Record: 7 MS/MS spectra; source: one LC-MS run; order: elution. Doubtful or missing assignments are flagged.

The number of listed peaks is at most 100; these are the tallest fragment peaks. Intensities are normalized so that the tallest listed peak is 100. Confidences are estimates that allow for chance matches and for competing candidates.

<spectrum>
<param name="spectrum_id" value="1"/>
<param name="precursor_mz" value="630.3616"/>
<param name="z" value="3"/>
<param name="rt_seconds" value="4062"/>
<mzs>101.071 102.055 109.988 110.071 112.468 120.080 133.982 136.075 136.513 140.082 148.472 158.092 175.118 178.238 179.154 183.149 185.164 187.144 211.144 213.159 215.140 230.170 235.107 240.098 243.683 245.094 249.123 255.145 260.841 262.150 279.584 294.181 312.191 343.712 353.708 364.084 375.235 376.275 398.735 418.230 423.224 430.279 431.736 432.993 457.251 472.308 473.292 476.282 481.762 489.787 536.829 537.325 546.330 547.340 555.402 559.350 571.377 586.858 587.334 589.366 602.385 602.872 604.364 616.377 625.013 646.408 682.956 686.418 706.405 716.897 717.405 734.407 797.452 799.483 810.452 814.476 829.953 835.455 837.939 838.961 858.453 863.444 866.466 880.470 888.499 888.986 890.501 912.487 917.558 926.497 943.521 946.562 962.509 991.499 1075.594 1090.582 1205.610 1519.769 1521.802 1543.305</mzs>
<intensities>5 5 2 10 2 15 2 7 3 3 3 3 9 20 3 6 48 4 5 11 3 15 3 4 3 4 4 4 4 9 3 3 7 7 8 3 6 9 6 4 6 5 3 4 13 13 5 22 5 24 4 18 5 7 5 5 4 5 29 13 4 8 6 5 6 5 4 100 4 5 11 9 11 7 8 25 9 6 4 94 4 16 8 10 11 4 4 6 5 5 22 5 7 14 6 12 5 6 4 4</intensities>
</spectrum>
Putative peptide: LVGGK(tmt)DFEQPLTISR
Posterior probability: 0.99
Bonds covered: 13 of 14
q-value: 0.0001
Protein: PDZ and LIM domain 1 (PDLIM1, A0ABI7XWP8)
Location: 52-66
Species: Felis catus
Peak identities: [(101.07, "imm. Q"), (102.06, "imm. E"), (120.08, "imm. F"), (158.09, "y1-NH3"), (175.12, "y1"), (183.15, "internal PL-CO"), (185.16, "a2"), (187.14, "internal LT-CO"), (211.14, "internal PL"), (213.16, "b2"), (215.14, "internal LT"), (230.17, "cleaved tag"), (262.15, "y2"), (294.18, "internal PLT-H2O"), (312.19, "internal PLT"), (343.71, "y6²⁺"), (375.24, "y3"), (398.74, "y7-H2O²⁺"), (472.31, "internal GGK(tmt)"), (473.29, "internal K(tmt)D"), (476.28, "y4"), (571.38, "internal VGGK(tmt)"), (587.33, "internal GGK(tmt)D"), (589.37, "y5"), (686.42, "y6"), (797.45, "y7-NH3"), (799.48, "b6"), (810.45, "y12²⁺"), (814.48, "y7"), (829.95, "y13-H2O²⁺"), (838.96, "y13²⁺"), (888.50, "y14²⁺"), (926.50, "y8-NH3"), (943.52, "y8"), (946.56, "b7"), (1075.59, "b8"), (1090.58, "y9"), (1205.61, "y10")]

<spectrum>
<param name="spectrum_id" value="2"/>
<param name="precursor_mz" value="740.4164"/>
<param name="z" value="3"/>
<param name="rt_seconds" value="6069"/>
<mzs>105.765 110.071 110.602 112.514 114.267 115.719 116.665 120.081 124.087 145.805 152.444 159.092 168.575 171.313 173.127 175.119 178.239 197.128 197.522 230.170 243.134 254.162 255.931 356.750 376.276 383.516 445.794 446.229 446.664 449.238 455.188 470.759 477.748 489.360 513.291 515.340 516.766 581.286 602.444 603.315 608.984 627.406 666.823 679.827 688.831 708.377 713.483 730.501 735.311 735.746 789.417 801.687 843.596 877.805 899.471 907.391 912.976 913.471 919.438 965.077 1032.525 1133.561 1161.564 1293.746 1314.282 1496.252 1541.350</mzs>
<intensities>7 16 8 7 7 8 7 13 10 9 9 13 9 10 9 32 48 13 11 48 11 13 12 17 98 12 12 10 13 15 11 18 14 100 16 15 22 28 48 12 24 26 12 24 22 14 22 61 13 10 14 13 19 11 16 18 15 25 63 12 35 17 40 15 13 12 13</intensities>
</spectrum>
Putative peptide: RPPGGPGGGGELENTLQLIK(tmt)
Posterior probability: 0.90
Bonds covered: 9 of 19
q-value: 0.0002
Protein: Olfactomedin like 3 (OLFML3, A0ABI8ADT0)
Location: 204-223
Species: Felis catus
Peak identities: [(230.17, "cleaved tag"), (243.13, "internal EL"), (254.16, "b2"), (376.28, "y1"), (455.19, "internal PGGGGE"), (489.36, "y2"), (516.77, "b12²⁺"), (581.29, "b13²⁺"), (602.44, "y3"), (679.83, "b15-H2O²⁺"), (688.83, "b15²⁺"), (713.48, "y4-NH3"), (730.50, "y4"), (919.44, "b11"), (1032.53, "b12"), (1161.56, "b13")]

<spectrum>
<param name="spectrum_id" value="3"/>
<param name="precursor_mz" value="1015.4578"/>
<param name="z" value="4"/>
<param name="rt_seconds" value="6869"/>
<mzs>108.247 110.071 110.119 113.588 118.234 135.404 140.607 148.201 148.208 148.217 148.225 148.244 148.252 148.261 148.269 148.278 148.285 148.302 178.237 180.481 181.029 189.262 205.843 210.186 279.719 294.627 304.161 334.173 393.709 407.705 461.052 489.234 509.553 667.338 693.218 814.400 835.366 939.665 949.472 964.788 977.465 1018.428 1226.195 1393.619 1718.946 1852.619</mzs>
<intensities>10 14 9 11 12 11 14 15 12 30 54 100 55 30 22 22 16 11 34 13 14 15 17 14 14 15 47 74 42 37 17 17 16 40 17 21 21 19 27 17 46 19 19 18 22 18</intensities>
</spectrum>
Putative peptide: (tmt)-GAHGDFYPFDGPGGTLAHAYEPGPGLGGDAHFDEDER at M+1
Posterior probability: 0.60
Peak identities: [(110.07, "imm. H"), (304.16, "y2"), (334.17, "b5²⁺"), (407.71, "b6²⁺"), (489.23, "b7²⁺"), (667.34, "b5"), (814.40, "b6"), (949.47, "a7"), (977.47, "b7"), (1018.43, "y8"), (1393.62, "b11")]

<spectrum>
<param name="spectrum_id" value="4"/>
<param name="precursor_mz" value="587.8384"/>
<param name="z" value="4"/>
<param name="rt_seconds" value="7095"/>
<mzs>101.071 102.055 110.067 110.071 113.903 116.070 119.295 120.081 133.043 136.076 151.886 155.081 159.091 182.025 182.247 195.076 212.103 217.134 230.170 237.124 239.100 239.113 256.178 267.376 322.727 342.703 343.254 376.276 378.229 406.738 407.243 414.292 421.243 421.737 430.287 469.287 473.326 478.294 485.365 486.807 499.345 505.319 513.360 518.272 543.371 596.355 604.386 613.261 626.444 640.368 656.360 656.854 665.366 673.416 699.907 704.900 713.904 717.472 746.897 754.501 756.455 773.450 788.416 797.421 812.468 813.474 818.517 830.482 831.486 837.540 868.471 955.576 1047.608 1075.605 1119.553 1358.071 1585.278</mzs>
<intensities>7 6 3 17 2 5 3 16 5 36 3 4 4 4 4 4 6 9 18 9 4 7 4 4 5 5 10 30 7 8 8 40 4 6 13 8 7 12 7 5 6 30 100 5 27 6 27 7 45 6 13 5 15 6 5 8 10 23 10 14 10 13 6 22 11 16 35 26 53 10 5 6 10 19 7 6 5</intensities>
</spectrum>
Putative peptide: (tmt)-LAVLQTYGDTTHTLVEK(tmt) at M+1
Posterior probability: 0.99
Bonds covered: 13 of 16
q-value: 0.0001
Protein: 4-hydroxyphenylpyruvate dioxygenase (HPD, A0ABI7Z1G3)
Location: 133-149
Species: Felis catus
Peak identities: [(101.07, "imm. Q"), (102.06, "imm. E"), (110.07, "imm. H"), (136.08, "imm. Y"), (230.17, "cleaved tag"), (239.11, "internal TH"), (343.25, "b1"), (376.28, "y1"), (414.29, "b2"), (469.29, "y6-H2O²⁺"), (478.29, "y6²⁺"), (485.37, "a3"), (505.32, "y2"), (513.36, "b3"), (604.39, "y3"), (626.44, "b4"), (656.36, "y10-H2O²⁺"), (656.85, "y10-NH3²⁺"), (665.37, "y10²⁺"), (717.47, "y4"), (746.90, "y11²⁺"), (754.50, "b5"), (788.42, "y12-H2O²⁺"), (797.42, "y12²⁺"), (818.52, "y5"), (837.54, "b6-H2O"), (955.58, "y6")]

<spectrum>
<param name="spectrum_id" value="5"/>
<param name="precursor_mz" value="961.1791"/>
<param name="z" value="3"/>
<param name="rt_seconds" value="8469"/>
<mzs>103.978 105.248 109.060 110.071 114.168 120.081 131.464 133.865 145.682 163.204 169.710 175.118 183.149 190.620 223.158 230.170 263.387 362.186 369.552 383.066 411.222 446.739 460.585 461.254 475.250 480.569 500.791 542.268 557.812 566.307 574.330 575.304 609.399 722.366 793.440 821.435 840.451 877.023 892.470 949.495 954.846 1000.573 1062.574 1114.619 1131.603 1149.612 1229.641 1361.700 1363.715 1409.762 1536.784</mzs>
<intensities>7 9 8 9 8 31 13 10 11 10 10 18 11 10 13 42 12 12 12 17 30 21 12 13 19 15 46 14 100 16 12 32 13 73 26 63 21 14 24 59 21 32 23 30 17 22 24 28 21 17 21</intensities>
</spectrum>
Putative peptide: (tmt)-GGSSGFVAGLSFLELDNPAGNK(tmt)ER at M+1
Posterior probability: 0.99
Bonds covered: 12 of 23
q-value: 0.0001
Protein: Complement component C7 (C7, A0ABI7YWA4)
Location: 400-423
Species: Felis catus
Peak identities: [(120.08, "imm. F"), (175.12, "y1"), (230.17, "cleaved tag"), (500.79, "y7²⁺"), (557.81, "y8²⁺"), (575.30, "b5"), (722.37, "b6"), (793.44, "a7"), (821.44, "b7"), (892.47, "b8"), (949.50, "b9"), (954.85, "precursor-H2O³⁺"), (1000.57, "y7"), (1062.57, "b10"), (1114.62, "y8"), (1131.60, "b11-H2O"), (1149.61, "b11"), (1229.64, "y9"), (1409.76, "b13")]

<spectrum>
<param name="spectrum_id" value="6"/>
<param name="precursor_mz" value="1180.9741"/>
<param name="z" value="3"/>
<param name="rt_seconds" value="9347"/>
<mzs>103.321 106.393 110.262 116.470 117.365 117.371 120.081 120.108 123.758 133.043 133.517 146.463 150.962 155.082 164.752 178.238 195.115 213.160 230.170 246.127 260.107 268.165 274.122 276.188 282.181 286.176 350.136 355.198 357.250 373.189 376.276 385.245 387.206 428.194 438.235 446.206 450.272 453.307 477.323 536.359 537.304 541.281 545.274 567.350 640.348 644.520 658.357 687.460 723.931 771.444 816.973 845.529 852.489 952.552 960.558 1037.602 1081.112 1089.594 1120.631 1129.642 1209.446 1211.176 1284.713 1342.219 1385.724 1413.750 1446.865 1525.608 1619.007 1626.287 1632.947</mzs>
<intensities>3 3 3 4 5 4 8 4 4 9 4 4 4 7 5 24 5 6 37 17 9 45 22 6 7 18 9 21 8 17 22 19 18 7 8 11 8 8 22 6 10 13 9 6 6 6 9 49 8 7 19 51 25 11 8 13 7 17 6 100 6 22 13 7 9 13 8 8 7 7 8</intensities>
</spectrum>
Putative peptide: ATLVC(cam)LISDFYPSGLTVAWK(tmt)EDGTPITK(tmt)
Posterior probability: 0.99
Bonds covered: 21 of 27
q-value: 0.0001
Peak identities: [(120.08, "imm. F"), (133.04, "imm. C(cam)"), (155.08, "b2-H2O"), (213.16, "internal LV"), (230.17, "cleaved tag"), (246.13, "internal C(cam)L-CO"), (260.11, "internal VC(cam)"), (268.17, "b3-H2O"), (274.12, "internal C(cam)L"), (286.18, "b3"), (350.14, "internal SDF"), (355.20, "internal PSGL"), (357.25, "a4"), (373.19, "internal LVC(cam)"), (376.28, "y1"), (385.25, "b4"), (387.21, "internal C(cam)LI"), (477.32, "y2"), (545.27, "b5"), (640.35, "b6-H2O"), (658.36, "b6"), (687.46, "y4"), (723.93, "y9²⁺"), (771.44, "b7"), (816.97, "y10²⁺"), (845.53, "y6"), (852.49, "y11²⁺"), (952.55, "y13²⁺"), (960.56, "y7"), (1037.60, "y15²⁺"), (1081.11, "y16²⁺"), (1089.59, "y8"), (1120.63, "y17-H2O²⁺"), (1129.64, "y17²⁺"), (1211.18, "y18²⁺"), (1284.71, "y19²⁺"), (1342.22, "y20²⁺"), (1385.72, "y21²⁺"), (1446.87, "y9"), (1632.95, "y10")]

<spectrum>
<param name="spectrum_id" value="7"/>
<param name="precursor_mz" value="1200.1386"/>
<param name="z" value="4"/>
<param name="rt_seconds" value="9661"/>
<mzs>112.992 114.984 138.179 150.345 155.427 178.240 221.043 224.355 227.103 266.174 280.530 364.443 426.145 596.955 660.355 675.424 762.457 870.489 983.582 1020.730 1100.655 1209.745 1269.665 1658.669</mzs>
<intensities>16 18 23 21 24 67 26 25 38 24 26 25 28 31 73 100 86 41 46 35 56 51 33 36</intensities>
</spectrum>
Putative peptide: (tmt)-EGPFPLILLPQFGGYWIEGTNHEITSIPETEPLQSPTTK(tmt) at M+2
Posterior probability: 0.60
Peak identities: [(227.10, "internal PE"), (660.36, "b4"), (675.42, "y4"), (762.46, "y5"), (870.49, "b6"), (983.58, "b7"), (1100.66, "y8"), (1209.75, "b9")]

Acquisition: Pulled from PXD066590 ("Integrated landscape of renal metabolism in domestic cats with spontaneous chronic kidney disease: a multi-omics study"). Taxonomy: Felis catus. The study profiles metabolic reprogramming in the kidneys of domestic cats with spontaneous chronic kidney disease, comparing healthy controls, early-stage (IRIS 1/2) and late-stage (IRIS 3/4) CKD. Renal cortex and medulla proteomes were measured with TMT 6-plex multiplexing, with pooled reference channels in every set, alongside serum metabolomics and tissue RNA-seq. Experimental condition: material: kidney medulla. Digestion enzyme: trypsin. Recorded on Orbitrap Fusion Lumos.